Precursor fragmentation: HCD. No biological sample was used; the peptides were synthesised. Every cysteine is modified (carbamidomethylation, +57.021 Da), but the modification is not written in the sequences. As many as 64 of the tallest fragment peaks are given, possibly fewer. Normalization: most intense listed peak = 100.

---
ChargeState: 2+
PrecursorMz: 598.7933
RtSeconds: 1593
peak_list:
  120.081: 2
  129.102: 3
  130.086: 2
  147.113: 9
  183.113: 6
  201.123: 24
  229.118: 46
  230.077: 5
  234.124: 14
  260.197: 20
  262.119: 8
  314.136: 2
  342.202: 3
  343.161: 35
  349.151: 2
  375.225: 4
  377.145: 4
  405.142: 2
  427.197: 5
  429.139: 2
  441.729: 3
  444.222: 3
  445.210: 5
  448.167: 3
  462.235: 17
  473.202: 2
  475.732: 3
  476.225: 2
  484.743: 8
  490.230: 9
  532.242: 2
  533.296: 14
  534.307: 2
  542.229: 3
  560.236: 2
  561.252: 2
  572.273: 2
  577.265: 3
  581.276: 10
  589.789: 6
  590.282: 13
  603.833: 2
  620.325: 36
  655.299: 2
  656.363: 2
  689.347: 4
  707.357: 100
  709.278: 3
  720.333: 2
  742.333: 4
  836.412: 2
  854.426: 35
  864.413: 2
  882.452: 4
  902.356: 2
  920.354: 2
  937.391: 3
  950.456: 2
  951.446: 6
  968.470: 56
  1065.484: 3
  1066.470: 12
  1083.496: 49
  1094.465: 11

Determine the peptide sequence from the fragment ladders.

Precursor m/z 598.7933 at 2+ works out to 1195.572 Da neutral mass.

For the y series, read from the C-terminus and start from water plus a proton (19.018):
y1 147.113: +128.095 = K
y2 260.197: +113.084 = L/I
y3 375.225: +115.028 = D
y5 533.296: +158.071 = possibly A + S, or G + T (order not shown)
y6 620.325: +87.029 = S
y7 707.357: +87.032 = S
y8 854.426: +147.069 = F
y9 968.470: +114.044 = N
y10 1083.496: +115.026 = D
Subtract the last y ion from the whole peptide (MH+): 113.08 = L/I

b ladder as read from the N-terminus, with a proton (1.007) as the base:
b2 229.118: +228.111 = possibly D + L/I, or E + V, or M + P (order not shown)
b3 343.161: +114.043 = N
b4 490.230: +147.069 = F
b5 577.265: +87.035 = S
b ion 937.391: +360.126 = a gap of unknown composition
The last b ion falls 241.18 short of MH+ minus water, which corresponds to possibly K + L/I (order not shown)

The steps fix LDNFSS[158.071 Da]DLK, where a mass stands for residues that they leave open. I and L are not distinguished.

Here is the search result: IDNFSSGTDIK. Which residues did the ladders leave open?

158.071 = GT (calculated 158.069)
Calculated mass 1195.572 Da; observed 1195.572 Da.

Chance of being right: 99%
Peak identities: 147.113 [y1]; 260.197 [y2]; 375.225 [y3]; 533.296 [y5]; 620.325 [y6]; 707.357 [y7]; 854.426 [y8]; 968.470 [y9]; 484.743 [y9 2+]; 1083.496 [y10]; 229.118 [b2]; 343.161 [b3]; 490.230 [b4]; 577.265 [b5]; 937.391 [b9]; 129.102 [y1-H2O]; 130.086 [y1-NH3]; 689.347 [y7-H2O]; 836.412 [y8-H2O]; 950.456 [y9-H2O]; 951.446 [y9-NH3]; 475.732 [y9-H2O 2+]; 476.225 [y9-NH3 2+]; 1065.484 [y10-H2O]; 1066.470 [y10-NH3]; 473.202 [b4-NH3]; 560.236 [b5-NH3]; 201.123 [a2]; 462.235 [a4]; 589.789 [precursor-H2O 2+]; 590.282 [precursor-NH3 2+]; 230.077 [DN internal]; 234.124 [NF-CO internal]; 262.119 [NF internal]; 349.151 [NFS internal]; 377.145 [DNF internal]; 120.081 [immonium F]